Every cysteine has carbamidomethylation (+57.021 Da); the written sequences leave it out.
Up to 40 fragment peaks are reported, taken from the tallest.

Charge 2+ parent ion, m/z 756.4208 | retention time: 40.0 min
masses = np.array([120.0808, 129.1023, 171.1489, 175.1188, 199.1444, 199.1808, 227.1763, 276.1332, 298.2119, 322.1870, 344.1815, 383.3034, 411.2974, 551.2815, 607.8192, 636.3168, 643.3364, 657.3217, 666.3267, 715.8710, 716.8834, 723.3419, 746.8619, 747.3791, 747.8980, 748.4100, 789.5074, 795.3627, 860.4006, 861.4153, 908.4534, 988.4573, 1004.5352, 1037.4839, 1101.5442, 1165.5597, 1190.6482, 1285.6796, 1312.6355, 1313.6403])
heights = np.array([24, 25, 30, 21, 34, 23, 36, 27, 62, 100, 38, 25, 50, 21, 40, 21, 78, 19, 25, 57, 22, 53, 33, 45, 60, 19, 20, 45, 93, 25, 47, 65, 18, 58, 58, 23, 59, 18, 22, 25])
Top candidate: LLAILQHSAQDFR (99%)
Calculated monoisotopic mass: 1510.8256 Da | Error: +0.9 ppm | Explained intensity: 59% | Cleavages seen: 9 of 12 | Observed mass: 1510.827 Da
Interpreted peaks:
  120.0808 imm(F)
  175.1188 y1
  199.1808 a2
  227.1763 b2
  298.2119 b3
  322.1870 y2
  383.3034 a4
  411.2974 b4
  551.2815 y9++
  607.8192 y10++
  636.3168 y5
  643.3364 y11++
  723.3419 y6
  747.8980 precursor-NH3++
  789.5074 b7
  860.4006 y7
  988.4573 y8
  1101.5442 y9
  1190.6482 b11
  1285.6796 y11

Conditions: Recorded for this sample: run type: standard. Peptides were fragmented with HCD. Sample: chemically synthesised peptides.